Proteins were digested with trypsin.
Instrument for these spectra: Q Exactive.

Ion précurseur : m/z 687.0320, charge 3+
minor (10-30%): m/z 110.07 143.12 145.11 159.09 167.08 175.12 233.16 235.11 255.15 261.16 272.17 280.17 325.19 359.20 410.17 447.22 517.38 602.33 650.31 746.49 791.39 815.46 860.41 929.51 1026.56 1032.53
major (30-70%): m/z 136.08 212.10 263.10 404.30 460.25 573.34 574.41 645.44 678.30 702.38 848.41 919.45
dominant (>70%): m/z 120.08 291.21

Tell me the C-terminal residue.
K, lysine.

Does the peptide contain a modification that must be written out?
Yes, list an iTRAQ 4-plex tag on K18.

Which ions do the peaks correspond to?
291.21 y1
404.30 y2
517.38 y3
574.41 y4
645.44 y5
746.49 y6
263.10 b2
410.17 b3
235.11 a2
233.16 int. FI-CO
261.16 int. FI
447.22 int. DFIA
120.08 F immonium
136.08 Y immonium
145.11 whole tag

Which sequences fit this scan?
#1 FDFIAVYDGPSTTAGLLK[+144.1021]: confident, 99%

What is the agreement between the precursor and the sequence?
That is an error of -2.6 ppm, since the calculated m/z is 687.0338.

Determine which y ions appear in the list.
y1, y2, y3, y4, y5 and y6.

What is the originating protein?
CUB and zona pellucida-like domain-containing protein 1 (Cuzd1, P70412), residues 209 to 226.

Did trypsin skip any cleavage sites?
The peptide contains none.